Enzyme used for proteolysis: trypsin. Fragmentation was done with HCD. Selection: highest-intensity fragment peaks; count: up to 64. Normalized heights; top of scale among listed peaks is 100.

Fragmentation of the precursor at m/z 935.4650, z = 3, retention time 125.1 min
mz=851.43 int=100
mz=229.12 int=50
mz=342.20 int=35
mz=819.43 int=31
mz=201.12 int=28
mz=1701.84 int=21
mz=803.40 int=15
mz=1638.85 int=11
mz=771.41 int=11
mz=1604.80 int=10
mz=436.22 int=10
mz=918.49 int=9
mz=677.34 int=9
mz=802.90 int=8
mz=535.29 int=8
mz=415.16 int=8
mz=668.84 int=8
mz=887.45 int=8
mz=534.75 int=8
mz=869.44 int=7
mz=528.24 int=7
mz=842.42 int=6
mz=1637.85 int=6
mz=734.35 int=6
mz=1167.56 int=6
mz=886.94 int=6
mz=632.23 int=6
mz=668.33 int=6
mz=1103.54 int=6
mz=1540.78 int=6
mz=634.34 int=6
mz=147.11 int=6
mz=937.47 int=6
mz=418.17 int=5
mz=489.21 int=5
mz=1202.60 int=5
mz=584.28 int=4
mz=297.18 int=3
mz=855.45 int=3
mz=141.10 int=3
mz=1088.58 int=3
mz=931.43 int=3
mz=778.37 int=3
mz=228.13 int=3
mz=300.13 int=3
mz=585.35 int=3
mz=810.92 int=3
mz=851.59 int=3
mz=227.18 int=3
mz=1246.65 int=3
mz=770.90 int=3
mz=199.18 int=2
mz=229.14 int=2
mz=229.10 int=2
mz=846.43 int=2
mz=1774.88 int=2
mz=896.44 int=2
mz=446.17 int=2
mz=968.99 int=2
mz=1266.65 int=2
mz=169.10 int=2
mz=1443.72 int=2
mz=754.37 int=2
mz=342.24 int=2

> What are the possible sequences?
DLILDGGNAYAPPGGM[+15.9949]GTAVFHVVSMAK
Reliability: very strong

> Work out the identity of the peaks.
y17^2 (851.43), b2 (229.12), b3 (342.20), y17-CH4SO^2 (819.43), a2 (201.12), y17 (1701.84), y16^2 iso1 (803.40), y17-CH4SO iso1 (1638.85), y7 (771.41), y16 (1604.80), y4 (436.22), y8 (918.49), y16^2 (802.90), y5 (535.29), y18^2 iso1 (887.45), b9 (869.44), y17-H2O^2 (842.42), y17-CH4SO (1637.85), y18^2 (886.94), b11 (1103.54), y16-CH4SO (1540.78), y1 (147.11), internal-AP-CO (141.10), y10 (1088.58), internal-GGNA (300.13), internal-LI (227.18), y12 (1246.65), y16-CH4SO^2 (770.90), internal-LI-CO (199.18), internal-AP (169.10), y15^2 (754.37)

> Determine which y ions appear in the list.
y1, y4, y5, y7, y8, y10, y12, y15, y16, y17 and y18.

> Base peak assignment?
At m/z 851.43: y17^2, corresponding to the last 17 residues (PPGGMGTAVFHVVSMAK), charge 2+.

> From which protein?
Uncharacterized protein (Bd2726, Q6MJP4, Bdellovibrio bacteriovorus), residues 743 to 770.

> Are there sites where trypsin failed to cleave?
Zero.